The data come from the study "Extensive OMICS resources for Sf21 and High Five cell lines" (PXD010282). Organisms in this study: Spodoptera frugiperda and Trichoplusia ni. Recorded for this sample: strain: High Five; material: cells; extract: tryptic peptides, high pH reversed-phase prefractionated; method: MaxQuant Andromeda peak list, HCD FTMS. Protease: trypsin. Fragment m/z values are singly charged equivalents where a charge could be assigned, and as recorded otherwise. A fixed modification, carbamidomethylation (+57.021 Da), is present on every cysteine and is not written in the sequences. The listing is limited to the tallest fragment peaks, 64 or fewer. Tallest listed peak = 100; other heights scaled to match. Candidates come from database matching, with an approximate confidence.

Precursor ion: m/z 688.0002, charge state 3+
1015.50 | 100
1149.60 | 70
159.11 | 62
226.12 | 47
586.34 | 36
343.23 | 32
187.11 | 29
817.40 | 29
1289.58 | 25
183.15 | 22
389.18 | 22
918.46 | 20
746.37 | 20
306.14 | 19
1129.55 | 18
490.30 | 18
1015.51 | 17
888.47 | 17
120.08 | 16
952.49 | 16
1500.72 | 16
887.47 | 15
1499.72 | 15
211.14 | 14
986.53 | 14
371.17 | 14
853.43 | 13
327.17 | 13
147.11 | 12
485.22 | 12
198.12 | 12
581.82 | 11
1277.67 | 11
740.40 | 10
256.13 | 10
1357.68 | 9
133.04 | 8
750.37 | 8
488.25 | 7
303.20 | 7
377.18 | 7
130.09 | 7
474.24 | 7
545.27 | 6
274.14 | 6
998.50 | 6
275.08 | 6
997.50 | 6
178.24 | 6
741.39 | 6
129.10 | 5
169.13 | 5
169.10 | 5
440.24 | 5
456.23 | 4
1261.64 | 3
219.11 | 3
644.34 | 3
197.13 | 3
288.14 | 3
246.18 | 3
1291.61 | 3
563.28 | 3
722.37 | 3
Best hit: SVSAFAPICNPTACPWGVK
Reliability: confident, 99%
Mods: only the fixed ones | Molecular formula: C92H140N24O26S2 | Monoisotopic mass: 2060.9812 Da | Precursor error: -1.2 ppm | Share of listed intensity explained: 61% | Backbone bonds with an ion: 13 of 18 | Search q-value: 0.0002 | From protein: S-formylglutathione hydrolase (LOC113492641, A0A7E5VCK3) | Protein positions: 204-222 | Protein's organism: Trichoplusia ni | Neutral mass: 2060.979 Da | Residues the ladder does not order: S1-V2, A4-A6, P7-I8, P15-W16
Peak assignments: y1 (147.11) | y2 (246.18) | y3 (303.20) | y5 (586.34) | y6 (746.37) | y7 (817.40) | y8 (918.46) | y9 (1015.50) | y10 (1129.55) | y11 (1289.58) | y13 (1499.72) | y13^2+ (750.37) | b2 (187.11) | b3 (274.14) | b6 (563.28) | y1-H2O (129.10) | y1-NH3 (130.09) | y9-H2O (997.50) | b2-H2O (169.10) | b3-H2O (256.13) | b4-H2O (327.17) | b5-H2O (474.24) | b6-H2O (545.27) | a2 (159.11) | internal-PI-CO (183.15) | internal-PI (211.14) | internal-AF (219.11) | internal-CN (275.08) | internal-SAF-H2O (288.14) | internal-SAF (306.14) | internal-PIC (371.17) | internal-SAFA (377.18) | internal-PICN (485.22) | imm(F) (120.08) | imm(C(cam)) (133.04) | y9-H2O M+1 (998.50) | y13 M+1 (1500.72)